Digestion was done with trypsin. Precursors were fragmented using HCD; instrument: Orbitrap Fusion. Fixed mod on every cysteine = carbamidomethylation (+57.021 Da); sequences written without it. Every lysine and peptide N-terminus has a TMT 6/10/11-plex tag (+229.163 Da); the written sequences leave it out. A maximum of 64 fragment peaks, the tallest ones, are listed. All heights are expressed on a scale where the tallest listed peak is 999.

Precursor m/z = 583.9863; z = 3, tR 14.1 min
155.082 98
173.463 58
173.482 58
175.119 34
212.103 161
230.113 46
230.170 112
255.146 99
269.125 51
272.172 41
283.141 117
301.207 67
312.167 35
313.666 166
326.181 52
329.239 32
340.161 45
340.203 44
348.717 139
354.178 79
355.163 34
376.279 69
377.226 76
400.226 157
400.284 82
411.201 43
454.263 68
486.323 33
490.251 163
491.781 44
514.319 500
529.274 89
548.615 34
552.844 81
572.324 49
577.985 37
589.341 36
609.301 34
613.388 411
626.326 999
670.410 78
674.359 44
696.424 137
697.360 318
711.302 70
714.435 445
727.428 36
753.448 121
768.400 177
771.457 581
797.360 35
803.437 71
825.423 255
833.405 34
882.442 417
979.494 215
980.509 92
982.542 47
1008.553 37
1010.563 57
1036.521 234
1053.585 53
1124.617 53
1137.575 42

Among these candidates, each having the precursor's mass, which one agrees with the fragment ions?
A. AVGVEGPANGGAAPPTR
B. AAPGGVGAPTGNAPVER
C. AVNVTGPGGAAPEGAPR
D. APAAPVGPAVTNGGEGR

C
Compare the matched b and y ions: 2 for A, 3 for B, 22 for C and 2 for D.

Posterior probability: 0.99
Identified fragments:
GP internal 155.082
y1+ 175.119
GPG internal 212.103
tag ion 230.170
y2-NH3+ 255.146
GPGG internal 269.125
y2+ 272.172
PGGA internal 283.141
b1+ 301.207
y6++ 313.666
y3-NH3+ 326.181
PGGAA internal 354.178
APEG internal 355.163
y4+ 400.226
a3+ 486.323
y11++ 490.251
b3+ 514.319
y5+ 529.274
p-H2O+++ 577.985
y6-NH3+ 609.301
b4+ 613.388
y6+ 626.326
b5-H2O+ 696.424
y7+ 697.360
b5+ 714.435
b6-H2O+ 753.448
y8+ 768.400
b6+ 771.457
y9+ 825.423
y10+ 882.442
y11+ 979.494
b9+ 982.542
y12+ 1036.521
b10+ 1053.585
b11+ 1124.617
y13+ 1137.575